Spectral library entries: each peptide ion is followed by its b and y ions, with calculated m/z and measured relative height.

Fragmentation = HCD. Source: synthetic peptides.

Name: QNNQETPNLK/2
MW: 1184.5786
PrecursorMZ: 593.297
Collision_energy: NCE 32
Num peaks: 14
147.113 240 y1+
243.109 200 b2+
260.197 160 y2+
357.152 170 b3+
374.240 90 y3+
471.293 999 y4+
485.210 30 b4+
572.340 549 y5+
614.253 10 b5+
701.383 370 y6+
715.301 20 b6+
829.441 120 y7+
943.484 250 y8+
1057.527 60 y9+

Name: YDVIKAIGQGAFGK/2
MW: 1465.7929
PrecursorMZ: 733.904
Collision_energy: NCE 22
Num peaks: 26
147.113 120 y1+
204.134 290 y2+
279.098 190 b2+
351.203 250 y3+
378.166 769 b3+
422.240 50 y4+
479.261 160 y5+
488.782 150 y10++
491.250 450 b4+
545.324 350 y11++
594.859 929 y12++
607.320 110 y6+
619.345 140 b5+
652.372 110 y13++
664.341 779 y7+
690.382 420 b6+
777.425 529 y8+
803.466 480 b7+
848.462 999 y9+
860.488 40 b8+
976.557 609 y10+
988.546 100 b9+
1089.641 190 y11+
1116.605 180 b11+
1188.710 50 y12+
1263.673 200 b12+

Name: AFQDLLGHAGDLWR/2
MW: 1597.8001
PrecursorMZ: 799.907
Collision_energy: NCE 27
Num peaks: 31
175.119 100 y1+
219.113 80 b2+
347.171 80 b3+
361.198 70 y2+
427.717 30 y7++
456.228 40 y8++
462.198 300 b4+
474.282 280 y3+
512.770 50 y9++
569.312 150 y10++
575.282 250 b5+
589.309 40 y4+
626.825 100 y11++
646.331 240 y5+
688.366 120 b6+
690.855 300 y12++
717.368 320 y6+
745.388 60 b7+
764.389 140 y13++
854.427 370 y7+
882.447 130 b8+
911.448 999 y8+
953.484 110 b9+
1010.505 20 b10+
1024.532 450 y9+
1125.532 110 b11+
1137.616 100 y10+
1238.616 30 b12+
1252.643 150 y11+
1380.702 40 y12+
1424.696 40 b13+

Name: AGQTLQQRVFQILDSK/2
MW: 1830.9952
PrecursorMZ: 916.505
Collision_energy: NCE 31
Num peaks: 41
129.066 10 b2+
147.113 130 y1+
234.145 999 y2+
257.124 80 b3+
349.172 450 y3+
358.172 70 b4+
442.241 10 b8++
462.256 480 y4+
471.256 80 b5+
491.775 60 b9++
565.309 70 b10++
575.340 240 y5+
599.315 40 b6+
629.339 480 b11++
681.380 40 y11++
685.881 270 b12++
703.398 90 y6+
727.373 20 b7+
737.922 60 y12++
742.423 50 b13++
788.446 130 y13++
799.936 130 b14++
843.452 80 b15++
850.467 130 y7+
852.476 90 y14++
880.986 70 y15++
883.474 120 b8+
949.535 40 y8+
982.543 220 b9+
1105.636 70 y9+
1129.611 300 b10+
1233.695 100 y10+
1257.670 340 b11+
1361.754 100 y11+
1370.754 340 b12+
1474.838 20 y12+
1483.838 300 b13+
1575.885 40 y13+
1598.865 599 b14+
1685.897 70 b15+
1703.944 20 y14+